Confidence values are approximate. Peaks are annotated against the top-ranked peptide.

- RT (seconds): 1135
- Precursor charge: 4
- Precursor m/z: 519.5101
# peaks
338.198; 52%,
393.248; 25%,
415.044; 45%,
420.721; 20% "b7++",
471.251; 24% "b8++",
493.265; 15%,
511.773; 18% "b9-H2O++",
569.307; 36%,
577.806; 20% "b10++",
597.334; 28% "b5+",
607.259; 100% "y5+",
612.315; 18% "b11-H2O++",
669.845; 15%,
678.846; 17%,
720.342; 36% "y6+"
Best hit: RVHGFKDTVNSNLSDEEK
Confidence: 0.90
Competing matches: none in contention
Mass error: +1.6 ppm | Cleavages seen: 6 of 17 | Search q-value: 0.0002 | Observed mass: 2074.011 Da | Order not fixed by the main ion series: R1-F5, K6-D7, V9-N10, S11-N12, S14-K18

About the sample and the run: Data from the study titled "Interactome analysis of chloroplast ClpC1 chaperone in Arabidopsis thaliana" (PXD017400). The origin of the sample is Arabidopsis thaliana. Conditions of this sample: material: rosette leaf, StrepTactin affinity eluate. The proteins were cleaved with trypsin. The instrument was Q Exactive.